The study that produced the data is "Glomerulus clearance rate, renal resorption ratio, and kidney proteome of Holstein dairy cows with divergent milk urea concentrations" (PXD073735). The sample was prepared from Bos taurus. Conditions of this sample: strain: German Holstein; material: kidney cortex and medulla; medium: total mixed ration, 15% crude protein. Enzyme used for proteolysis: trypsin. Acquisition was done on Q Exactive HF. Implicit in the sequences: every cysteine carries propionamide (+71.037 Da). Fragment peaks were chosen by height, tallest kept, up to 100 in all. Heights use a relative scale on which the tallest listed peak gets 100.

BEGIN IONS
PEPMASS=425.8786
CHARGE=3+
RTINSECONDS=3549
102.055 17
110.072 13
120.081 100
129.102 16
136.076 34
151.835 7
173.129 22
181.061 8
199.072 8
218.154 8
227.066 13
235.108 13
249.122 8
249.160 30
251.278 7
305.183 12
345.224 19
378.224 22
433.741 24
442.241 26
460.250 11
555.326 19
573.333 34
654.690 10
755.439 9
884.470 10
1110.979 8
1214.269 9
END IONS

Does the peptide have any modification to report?
Negative.

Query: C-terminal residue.
K, lysine.

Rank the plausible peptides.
{"EDFESLLHSAK": "very high"}

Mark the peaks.
120.081 imm. F; 442.241 y4; 433.741 y8-H2O++; 378.224 y7++; 555.326 y5; 102.055 a1; 129.102 y1-H2O; 227.066 b2-H2O; 110.072 imm. H; 305.183 y3; 884.470 y8; 755.439 y7; 218.154 y2